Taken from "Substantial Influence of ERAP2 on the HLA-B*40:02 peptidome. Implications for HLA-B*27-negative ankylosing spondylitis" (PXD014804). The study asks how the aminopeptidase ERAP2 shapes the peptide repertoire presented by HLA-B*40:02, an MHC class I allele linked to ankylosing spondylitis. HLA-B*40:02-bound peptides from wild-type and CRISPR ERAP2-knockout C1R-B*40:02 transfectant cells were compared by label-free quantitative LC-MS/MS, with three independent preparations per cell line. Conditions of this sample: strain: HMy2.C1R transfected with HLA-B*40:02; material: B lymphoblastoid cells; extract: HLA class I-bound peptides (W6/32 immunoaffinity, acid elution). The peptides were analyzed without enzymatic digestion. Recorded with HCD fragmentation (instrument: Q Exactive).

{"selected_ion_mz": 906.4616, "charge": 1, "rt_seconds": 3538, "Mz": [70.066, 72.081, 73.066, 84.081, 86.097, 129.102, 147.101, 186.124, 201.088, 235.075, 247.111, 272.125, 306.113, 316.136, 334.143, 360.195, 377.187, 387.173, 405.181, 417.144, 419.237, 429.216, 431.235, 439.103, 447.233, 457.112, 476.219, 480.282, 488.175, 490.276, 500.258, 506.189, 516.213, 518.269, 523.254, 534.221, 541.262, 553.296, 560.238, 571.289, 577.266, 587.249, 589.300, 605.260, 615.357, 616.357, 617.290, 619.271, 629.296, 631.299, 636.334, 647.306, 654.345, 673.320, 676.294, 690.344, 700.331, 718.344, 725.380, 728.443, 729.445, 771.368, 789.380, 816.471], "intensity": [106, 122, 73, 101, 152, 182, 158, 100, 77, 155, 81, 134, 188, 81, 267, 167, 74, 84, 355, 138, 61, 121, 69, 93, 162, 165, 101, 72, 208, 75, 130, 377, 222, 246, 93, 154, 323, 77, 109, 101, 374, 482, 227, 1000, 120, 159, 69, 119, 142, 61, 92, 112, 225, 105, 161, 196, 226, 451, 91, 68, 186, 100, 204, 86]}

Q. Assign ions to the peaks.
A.
  201.088 b2 +AE
  272.125 b3 +A
  506.189 b5 +SM(+15.99)
  605.260 b6 +V
  718.344 b7 +I
  789.380 b8 +A
  541.262 b6-64
  587.249 b6-18
  654.345 b7-64
  700.331 b7-18
  725.380 b8-64
  771.368 b8-18
  577.266 a6
  690.344 a7
  306.113 ASM(+15.99) internal
  334.143 SM(+15.99)V internal
  360.195 M(+15.99)VI internal
  405.181 ASM(+15.99)V internal
  431.235 M(+15.99)VIA internal
  72.081 imm(V)
  86.097 imm(L/I)

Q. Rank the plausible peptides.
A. {"AEASM(+15.99)VIAV": 0.99}

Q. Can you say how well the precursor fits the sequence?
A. Against the calculated m/z of 906.4601, the error is +1.7 ppm.

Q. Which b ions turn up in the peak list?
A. b2, b3, b5, b6, b7 and b8.